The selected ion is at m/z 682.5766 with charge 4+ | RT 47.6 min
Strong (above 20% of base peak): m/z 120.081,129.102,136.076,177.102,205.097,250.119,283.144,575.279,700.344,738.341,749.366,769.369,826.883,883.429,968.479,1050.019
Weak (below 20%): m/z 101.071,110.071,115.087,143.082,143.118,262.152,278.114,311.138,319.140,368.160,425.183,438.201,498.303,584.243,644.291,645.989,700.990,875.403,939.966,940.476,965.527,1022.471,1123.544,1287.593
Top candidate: GFNYFYGILDHLAGHFHYPSESR 0.99
Modifications: none
Chemical formula: C129H171N33O34
Explained intensity: 86%
Bonds covered: 15 of 22
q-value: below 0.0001
Protein: Sulfatase (Amuc_0451, B2UNH7)
Stretches of unproven order: G1-F2, H11-L12, A13-H15, P19-E21, S22-R23
Fragment assignments: 110.071 = Imm-H | 120.081 = Imm-F | 136.076 = Imm-Y | 177.102 = a(2) | 205.097 = b(2) | 250.119 = internal-NY-CO | 262.152 = y(2) | 278.114 = internal-NY | 283.144 = internal-YF-CO | 311.138 = internal-YF | 319.140 = b(3) | 368.160 = internal-FYG | 425.183 = internal-FNY | 438.201 = y(7)++ | 575.279 = y(5) | 645.989 = y(17)+++ | 700.344 = y(18)+++ | 738.341 = y(6) | 749.366 = y(19)+++ | 769.369 = y(13)++ | 826.883 = y(14)++ | 875.403 = y(7) | 883.429 = y(15)++ | 939.966 = y(16)++ | 968.479 = y(17)++ | 1022.471 = y(8) | 1050.019 = y(18)++ | 1123.544 = y(19)++ | 1287.593 = y(11)

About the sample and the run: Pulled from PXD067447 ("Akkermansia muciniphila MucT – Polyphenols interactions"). This one is from Akkermansia muciniphila ATCC BAA-835. Recorded for this sample: strain: MucT (ATCC BAA-835); material: cells; medium: basal medium; treatment: vehicle control; time: 21 h. Digestion: trypsin. Setup: Orbitrap Exploris 480, HCD.